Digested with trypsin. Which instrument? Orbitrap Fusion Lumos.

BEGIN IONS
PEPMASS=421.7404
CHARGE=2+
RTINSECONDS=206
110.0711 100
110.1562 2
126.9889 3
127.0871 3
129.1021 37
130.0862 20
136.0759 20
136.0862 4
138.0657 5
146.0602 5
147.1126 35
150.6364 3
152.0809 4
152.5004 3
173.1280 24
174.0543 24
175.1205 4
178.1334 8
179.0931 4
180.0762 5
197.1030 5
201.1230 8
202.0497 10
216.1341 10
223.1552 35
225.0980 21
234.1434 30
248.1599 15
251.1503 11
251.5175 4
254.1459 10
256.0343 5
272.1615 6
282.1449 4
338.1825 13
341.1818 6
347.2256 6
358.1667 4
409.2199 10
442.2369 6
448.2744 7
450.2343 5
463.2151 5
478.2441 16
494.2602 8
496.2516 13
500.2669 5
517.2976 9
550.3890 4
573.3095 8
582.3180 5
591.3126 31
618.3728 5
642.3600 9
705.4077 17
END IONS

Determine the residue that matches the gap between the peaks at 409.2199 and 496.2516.
Gap 87.0317: serine (S), residue mass 87.0320.

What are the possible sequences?
HSLASISK [99%]

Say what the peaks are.
110.0711 imm(H)
129.1021 y1-H2O
147.1126 y1
234.1434 y2
173.1280 internal SL-CO
225.0980 b2
130.0862 y1-NH3
705.4077 y7
478.2441 b5-H2O
338.1825 b3
496.2516 b5
216.1341 y2-H2O
409.2199 b4
201.1230 internal SL
272.1615 internal SLA
347.2256 y3
197.1030 a2
618.3728 y6